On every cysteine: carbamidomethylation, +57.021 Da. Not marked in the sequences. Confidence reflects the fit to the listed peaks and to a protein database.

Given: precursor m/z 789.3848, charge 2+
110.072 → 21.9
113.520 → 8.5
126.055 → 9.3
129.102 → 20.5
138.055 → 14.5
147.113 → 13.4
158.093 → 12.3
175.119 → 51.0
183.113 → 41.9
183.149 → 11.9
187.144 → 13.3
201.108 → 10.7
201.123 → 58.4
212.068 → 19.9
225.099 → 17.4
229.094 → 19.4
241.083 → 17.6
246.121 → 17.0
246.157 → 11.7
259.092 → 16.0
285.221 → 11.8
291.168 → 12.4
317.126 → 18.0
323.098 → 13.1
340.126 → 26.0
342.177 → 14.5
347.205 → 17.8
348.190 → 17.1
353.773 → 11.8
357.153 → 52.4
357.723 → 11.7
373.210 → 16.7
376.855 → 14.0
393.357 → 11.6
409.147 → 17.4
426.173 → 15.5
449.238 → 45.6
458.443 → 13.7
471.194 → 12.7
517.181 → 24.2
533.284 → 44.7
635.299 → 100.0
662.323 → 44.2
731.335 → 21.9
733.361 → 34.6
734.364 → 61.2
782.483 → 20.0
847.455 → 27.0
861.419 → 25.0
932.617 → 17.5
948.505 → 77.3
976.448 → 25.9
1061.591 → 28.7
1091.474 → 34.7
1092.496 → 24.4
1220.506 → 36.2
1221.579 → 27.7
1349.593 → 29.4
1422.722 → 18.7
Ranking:
1. NNQCITLVGETGSGK: near certain, 99%
Molecular formula: C63H108N20O25S; Theoretical neutral mass: 1576.7515 Da; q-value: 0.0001; Residues whose order the peaks leave open: G9-E10, S13-G14
Identified fragments: 129.102 [y1-18]; 147.113 [y1]; 212.068 [b2-17]; 229.094 [b2]; 291.168 [y3]; 340.126 [b3-17]; 348.190 [y4]; 357.153 [b3]; 449.238 [y5]; 517.181 [b4]; 635.299 [y7]; 734.364 [y8]; 847.455 [y9]; 948.505 [y10]; 1061.591 [y11]

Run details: Protease used: trypsin. Fragmentation was carried out by HCD.